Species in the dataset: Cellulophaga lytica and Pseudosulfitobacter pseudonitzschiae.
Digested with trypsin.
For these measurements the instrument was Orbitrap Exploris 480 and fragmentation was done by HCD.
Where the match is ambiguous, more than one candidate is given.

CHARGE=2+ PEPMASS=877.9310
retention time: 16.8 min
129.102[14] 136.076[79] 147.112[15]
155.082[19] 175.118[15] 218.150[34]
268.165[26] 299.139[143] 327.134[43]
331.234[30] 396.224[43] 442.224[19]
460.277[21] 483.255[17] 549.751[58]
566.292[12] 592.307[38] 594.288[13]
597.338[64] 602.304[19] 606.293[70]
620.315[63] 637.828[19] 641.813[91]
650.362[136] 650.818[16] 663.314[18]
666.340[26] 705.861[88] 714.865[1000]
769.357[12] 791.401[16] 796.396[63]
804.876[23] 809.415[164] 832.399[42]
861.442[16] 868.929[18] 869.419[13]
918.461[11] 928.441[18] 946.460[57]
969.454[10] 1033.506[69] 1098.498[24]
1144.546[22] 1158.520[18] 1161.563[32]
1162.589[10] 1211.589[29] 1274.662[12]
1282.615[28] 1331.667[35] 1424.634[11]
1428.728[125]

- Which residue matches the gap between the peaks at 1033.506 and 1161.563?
  They sit 128.057 apart, and that matches glutamine (Q) (residue mass 128.059).

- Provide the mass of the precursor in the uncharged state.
  Subtract 1.00728 from the m/z and multiply the result by 2: 1753.847 Da.

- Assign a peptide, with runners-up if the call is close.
  - YYPGLQSHPDHELAK 99%

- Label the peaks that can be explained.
  y1-H2O+ at 129.102; immonium Y at 136.076; y1+ at 147.112; int PG at 155.082; y2+ at 218.150; int PGL at 268.165; a2+ at 299.139; b2+ at 327.134; y3+ at 331.234; int PGLQ at 396.224; y4+ at 460.277; int PGLQS at 483.255; b5+ at 594.288; y5+ at 597.338; int PGLQSH at 620.315; y11++ at 637.828; int PDHELA at 663.314; y12++ at 666.340; y13-H2O++ at 705.861; y13++ at 714.865; b13++ at 769.357; y7-H2O+ at 791.401; y14++ at 796.396; b14++ at 804.876; y7+ at 809.415; precursor-H2O++ at 868.929; precursor-NH3++ at 869.419; y9+ at 1033.506; y10-NH3+ at 1144.546; b10+ at 1158.520; y10+ at 1161.563; y12+ at 1331.667; b12+ at 1424.634; y13+ at 1428.728